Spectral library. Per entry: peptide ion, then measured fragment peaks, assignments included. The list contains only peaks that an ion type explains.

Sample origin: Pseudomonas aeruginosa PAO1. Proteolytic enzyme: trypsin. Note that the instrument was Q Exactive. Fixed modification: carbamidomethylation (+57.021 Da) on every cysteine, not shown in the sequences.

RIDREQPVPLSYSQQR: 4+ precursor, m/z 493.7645
136.076 64 Y immonium
175.119 18 y1
183.149 4 internal-PL-CO
211.144 4 internal-PL
223.108 13 internal-SY-CO
233.094 3 internal-SY-H2O
251.102 4 internal-SY
286.150 4 y2-NH3
303.176 14 y2
399.714 69 b6++
414.211 9 y3-NH3
431.237 23 y3
448.240 3 b7++
497.775 100 b8++
501.241 8 y4-NH3
518.268 82 y4
602.843 46 b10++
637.354 36 b11-H2O++
646.361 39 b11++
681.331 34 y5
750.359 10 y6-H2O
768.364 49 y6
881.449 3 y7
977.521 4 b8-NH3
Estimated probability: 99%

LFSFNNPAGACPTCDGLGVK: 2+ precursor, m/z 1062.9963
147.112 5 y1
207.113 3 internal-FS-CO
229.093 5 internal-NN
233.164 5 a2
235.108 4 internal-FS
261.159 12 b2
262.118 4 internal-FN
303.203 10 y3
330.181 5 b3-H2O
348.191 5 b3
359.138 3 internal-CPT
376.160 4 internal-FNN
446.168 10 internal-CDGL
457.188 3 internal-PAGAC
473.307 24 y5
588.342 4 y6
609.309 3 b5
701.823 13 y14++
706.315 18 b6-NH3
723.343 5 b6
748.368 12 y7
928.452 4 y9-H2O
946.464 66 y9
1089.473 3 y10-NH3
1106.498 36 y10
1177.538 21 y11
1234.554 48 y12
1305.594 18 y13
1402.646 100 y14
1516.695 12 y15
Estimated probability: 99%

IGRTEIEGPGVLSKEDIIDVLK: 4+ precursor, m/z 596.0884
254.149 12 internal-PGV
260.197 23 y2
359.265 21 y3
474.291 21 y4
509.299 47 y14+++
529.310 16 a5
557.303 100 b5
580.331 16 y10++
587.379 19 y5
636.874 42 y11++
642.390 13 a6
670.386 52 b6
700.461 13 y6
714.919 50 y13++
763.445 34 y14++
763.946 35 y14++ isotope
771.436 15 a7
791.955 52 y15++
799.429 60 b7
815.485 18 y7
847.969 14 y16-NH3++
856.455 90 b8
944.525 32 y8
1072.620 12 y9
1159.656 25 y10
1272.734 15 y11
Estimated probability: 99%

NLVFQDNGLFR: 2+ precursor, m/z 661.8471
101.071 3 Q immonium
120.081 17 F immonium
171.113 3 internal-GL
175.119 18 y1
200.139 89 a2
228.134 55 b2
276.135 3 internal-FQ
310.175 3 b3-NH3
322.187 5 y2
327.202 40 b3
492.292 3 y4
498.751 3 y8++
606.334 20 y5
721.363 22 y6
849.421 33 y7
996.488 100 y8
1078.526 3 y9-NH3
1095.554 60 y9
Estimated probability: 99%